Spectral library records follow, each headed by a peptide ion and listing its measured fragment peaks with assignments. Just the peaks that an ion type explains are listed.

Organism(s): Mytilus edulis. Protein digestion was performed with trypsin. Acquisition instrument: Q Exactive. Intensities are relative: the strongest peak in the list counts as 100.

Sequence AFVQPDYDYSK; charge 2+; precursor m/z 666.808
- m/z 887.375 I 100 y7
- m/z 219.112 I 92 b2
- m/z 191.117 I 75 a2
- m/z 120.081 I 64 immonium F
- m/z 129.102 I 45 y1-18
- m/z 491.176 I 31 int(PDYD)
- m/z 998.409 I 27 y8-17
- m/z 675.295 I 27 y5
- m/z 228.134 I 23 int(VQ)
- m/z 397.207 I 23 y3
- m/z 101.071 I 19 immonium Q
- m/z 213.086 I 18 int(PD)
- m/z 147.112 I 17 y1
- m/z 234.144 I 16 y2
- m/z 136.075 I 15 immonium Y
- m/z 318.181 I 14 b3
- m/z 512.235 I 14 y4
- m/z 185.091 I 14 int(PD-28)
- m/z 790.322 I 13 y6
- m/z 997.421 I 12 y8-18
- m/z 130.086 I 12 y1-17
- m/z 251.102 I 11 int(YS)
- m/z 499.217 I 9 y8-18(2+)
- m/z 654.240 I 9 int(PDYDY)
- m/z 279.096 I 8 int(DY)
- m/z 376.149 I 7 int(PDY)
- m/z 394.125 I 7 int(DYD)
- m/z 444.190 I 5 y7(2+)
ID confidence: 0.99

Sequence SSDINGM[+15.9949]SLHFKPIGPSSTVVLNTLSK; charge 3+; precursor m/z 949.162
- m/z 290.098 I 100 b3
- m/z 1302.709 I 67 y13
- m/z 272.088 I 60 b3-18
- m/z 1512.851 I 59 y15
- m/z 774.471 I 46 y7
- m/z 1245.693 I 42 y12
- m/z 675.396 I 30 y6
- m/z 234.143 I 29 y2
- m/z 873.538 I 25 y8
- m/z 1148.664 I 23 y11
- m/z 1333.607 I 23 b12
- m/z 756.929 I 17 y15(2+)
- m/z 1061.619 I 15 y10
- m/z 1142.583 I 15 b22(2+)
- m/z 820.979 I 14 y16(2+)
- m/z 974.580 I 13 y9
- m/z 413.227 I 12 int(HFK)
- m/z 562.315 I 12 y5
- m/z 201.121 I 12 int(SL)
- m/z 1640.948 I 11 y16
- m/z 403.184 I 11 b4
- m/z 211.143 I 10 int(PI)
- m/z 557.220 I 10 b6-17
- m/z 757.442 I 10 y7-17
- m/z 707.334 I 10 b13-17(2+)
- m/z 375.186 I 10 a4
- m/z 448.275 I 9 y4
- m/z 347.227 I 9 y3
- m/z 229.118 I 7 int(DI)
- m/z 338.182 I 7 int(SLH)
- m/z 228.131 I 6 int(IN)
- m/z 217.117 I 5 y2-17
ID confidence: 0.99

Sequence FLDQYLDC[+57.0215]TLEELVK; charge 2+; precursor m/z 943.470
- m/z 233.164 I 100 a2
- m/z 1106.535 I 97 y9
- m/z 1219.617 I 82 y10
- m/z 244.092 I 52 int(DQ)
- m/z 261.158 I 51 b2
- m/z 376.185 I 45 b3
- m/z 1383.684 I 43 y11+i
- m/z 991.514 I 43 y8
- m/z 1382.682 I 39 y11
- m/z 488.307 I 30 y4
- m/z 617.348 I 27 y5
- m/z 407.155 I 23 int(DQY)
- m/z 136.075 I 21 immonium Y
- m/z 147.112 I 21 y1
- m/z 1626.776 I 20 y13+i
- m/z 730.433 I 20 y6
- m/z 357.174 I 20 int(LDQ)
- m/z 831.478 I 17 y7
- m/z 229.117 I 17 int(LD)
- m/z 359.264 I 16 y3
- m/z 246.180 I 14 y2
- m/z 243.133 I 14 int(LE)
- m/z 1625.764 I 14 y13
- m/z 667.302 I 14 b5
- m/z 372.176 I 14 int(LEE)
- m/z 520.239 I 13 int(LDQY)
- m/z 504.240 I 7 b4
- m/z 490.193 I 6 int(LDC[+57.0215]T)
- m/z 639.315 I 6 a5
- m/z 201.123 I 6 int(LD-28)
- m/z 487.214 I 6 b4-17
- m/z 292.130 I 5 int(QY)
ID confidence: 0.99